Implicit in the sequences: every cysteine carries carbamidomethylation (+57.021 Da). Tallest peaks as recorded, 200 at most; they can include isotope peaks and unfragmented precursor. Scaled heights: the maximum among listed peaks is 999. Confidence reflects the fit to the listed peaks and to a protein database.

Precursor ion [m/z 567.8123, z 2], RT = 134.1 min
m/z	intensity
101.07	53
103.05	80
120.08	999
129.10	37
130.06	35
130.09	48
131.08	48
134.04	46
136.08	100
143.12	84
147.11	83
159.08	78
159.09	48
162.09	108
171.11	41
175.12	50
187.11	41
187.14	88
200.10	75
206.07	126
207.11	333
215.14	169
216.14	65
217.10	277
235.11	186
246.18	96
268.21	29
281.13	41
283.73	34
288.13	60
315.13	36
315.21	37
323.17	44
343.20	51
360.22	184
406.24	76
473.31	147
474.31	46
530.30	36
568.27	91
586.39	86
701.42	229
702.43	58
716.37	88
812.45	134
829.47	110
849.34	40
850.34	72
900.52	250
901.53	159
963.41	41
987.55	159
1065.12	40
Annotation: y1 +K at 147.11 | y2 +V at 246.18 | y3 +N at 360.22 | y4 +I at 473.31 | y5 +I at 586.39 | y6 +D at 701.42 | y7 +Q at 829.47 | y8 +A at 900.52 | y9 +S at 987.55 | b2 +FS at 235.11 | y1-H2O at 129.10 | y1-NH3 at 130.09 | y3-NH3 at 343.20 | y7-NH3 at 812.45 | y7-H2O^2 at 406.24 | b2-H2O at 217.10 | b3-H2O at 288.13 | a2 at 207.11 | SA-CO internal at 131.08 | SA internal at 159.08 | AQ internal at 200.10 | AQD internal at 315.13 | immonium Q at 101.07 | immonium F at 120.08 | y4 isotope at 474.31 | y6 isotope at 702.43 | y8 isotope at 901.53
Proposed peptide: FSAQDIINVK
ID confidence: 99%
Modifications: none
Theoretical neutral mass: 1133.6081 Da
Precursor error: +1.7 ppm
Cleavages seen: 9 of 9
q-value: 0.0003
Taxon: Physcomitrium patens

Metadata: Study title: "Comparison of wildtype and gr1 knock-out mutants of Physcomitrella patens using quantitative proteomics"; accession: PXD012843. The sample under study is from Physcomitrium patens. Sample conditions: material: protonema; treatment: high light; time: 1 h; mixed genotypes: wild type background (plastid roGFP2 sensor line) and gr1 knockout. Proteolytic enzyme: trypsin. Instrument: Q Exactive, HCD.